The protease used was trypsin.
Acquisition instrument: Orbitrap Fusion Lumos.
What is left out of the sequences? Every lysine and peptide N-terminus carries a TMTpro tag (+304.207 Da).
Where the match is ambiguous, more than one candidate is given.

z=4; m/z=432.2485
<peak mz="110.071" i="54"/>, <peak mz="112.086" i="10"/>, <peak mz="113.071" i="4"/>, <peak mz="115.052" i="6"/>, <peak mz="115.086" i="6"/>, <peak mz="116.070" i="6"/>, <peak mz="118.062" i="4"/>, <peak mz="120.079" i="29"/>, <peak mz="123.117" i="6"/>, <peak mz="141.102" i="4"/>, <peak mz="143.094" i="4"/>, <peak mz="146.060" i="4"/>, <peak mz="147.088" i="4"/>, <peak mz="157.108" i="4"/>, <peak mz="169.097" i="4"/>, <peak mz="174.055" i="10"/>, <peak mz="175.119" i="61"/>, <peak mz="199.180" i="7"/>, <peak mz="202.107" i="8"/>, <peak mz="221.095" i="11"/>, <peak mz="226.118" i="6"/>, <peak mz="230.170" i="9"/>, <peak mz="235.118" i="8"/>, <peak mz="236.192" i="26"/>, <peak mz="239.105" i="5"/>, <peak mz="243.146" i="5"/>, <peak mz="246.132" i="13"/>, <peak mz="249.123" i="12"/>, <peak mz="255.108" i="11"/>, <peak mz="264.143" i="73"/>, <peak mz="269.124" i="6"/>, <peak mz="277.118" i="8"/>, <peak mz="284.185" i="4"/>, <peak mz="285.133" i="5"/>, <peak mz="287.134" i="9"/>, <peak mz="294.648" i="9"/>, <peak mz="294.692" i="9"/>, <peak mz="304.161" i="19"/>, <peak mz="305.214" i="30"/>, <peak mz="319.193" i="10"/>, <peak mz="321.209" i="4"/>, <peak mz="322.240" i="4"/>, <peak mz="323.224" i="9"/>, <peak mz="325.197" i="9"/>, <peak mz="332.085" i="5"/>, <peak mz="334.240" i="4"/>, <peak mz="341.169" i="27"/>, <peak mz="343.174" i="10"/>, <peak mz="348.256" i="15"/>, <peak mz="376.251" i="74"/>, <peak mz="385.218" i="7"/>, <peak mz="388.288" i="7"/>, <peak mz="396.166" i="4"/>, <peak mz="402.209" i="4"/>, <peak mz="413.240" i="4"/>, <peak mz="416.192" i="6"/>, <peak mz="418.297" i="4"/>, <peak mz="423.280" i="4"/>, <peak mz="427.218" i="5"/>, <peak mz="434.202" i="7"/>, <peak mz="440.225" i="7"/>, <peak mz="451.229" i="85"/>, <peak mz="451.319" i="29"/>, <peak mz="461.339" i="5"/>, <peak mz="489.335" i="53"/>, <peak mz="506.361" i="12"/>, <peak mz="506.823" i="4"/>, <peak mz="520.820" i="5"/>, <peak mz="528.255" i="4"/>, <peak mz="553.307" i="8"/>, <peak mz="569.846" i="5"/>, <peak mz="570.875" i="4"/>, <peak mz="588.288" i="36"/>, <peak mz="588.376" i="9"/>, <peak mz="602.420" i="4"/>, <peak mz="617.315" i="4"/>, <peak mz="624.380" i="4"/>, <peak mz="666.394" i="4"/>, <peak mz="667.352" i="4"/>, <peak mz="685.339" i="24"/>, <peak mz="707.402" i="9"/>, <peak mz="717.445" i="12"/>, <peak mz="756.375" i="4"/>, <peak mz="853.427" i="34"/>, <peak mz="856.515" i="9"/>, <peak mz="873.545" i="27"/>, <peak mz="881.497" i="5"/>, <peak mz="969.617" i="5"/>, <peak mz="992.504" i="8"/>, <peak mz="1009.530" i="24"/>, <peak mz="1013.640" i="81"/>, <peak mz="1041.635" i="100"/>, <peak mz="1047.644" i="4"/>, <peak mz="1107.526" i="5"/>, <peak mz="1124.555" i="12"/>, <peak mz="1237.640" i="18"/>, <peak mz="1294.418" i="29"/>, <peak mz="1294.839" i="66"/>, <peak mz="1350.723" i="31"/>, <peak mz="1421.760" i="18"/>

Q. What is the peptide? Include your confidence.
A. ALIDRPAPHFER (confidence 0.99)

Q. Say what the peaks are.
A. 1041.635 b7; 451.229 y3; 1013.640 a7; 376.251 b1; 175.119 y1; 110.071 H immonium; 489.335 b2; 588.288 y4; 853.427 y7; 1350.723 y11; 305.214 intact tag; 120.079 F immonium; 873.545 b5; 685.339 y5; 1009.530 y8; 304.161 y2; 1237.640 y10; 348.256 a1; 249.123 int. FE-CO; 717.445 b4; 1124.555 y9; 112.086 R-NH3 immonium; 343.174 y5^2+; 325.197 int. RPA; 294.648 y4^2+; 856.515 b5-NH3; 287.134 y2-NH3; 235.118 int. PH; 992.504 y8-NH3; 277.118 int. FE; 385.218 int. IDR; 440.225 int. DRPA; 434.202 y3-NH3; 226.118 y3^2+; 569.846 b8^2+; 285.133 int. HF; 461.339 a2; 1107.526 y9-NH3; 427.218 y7^2+; 756.375 y6; 141.102 int. PA-CO; 602.420 b3; 169.097 int. PA; 667.352 y11-NH3^2+; 157.108 y1-H2O

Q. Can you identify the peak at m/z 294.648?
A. m/z 294.648 = y4^2+; the last 4 residues (HFER), charge 2+.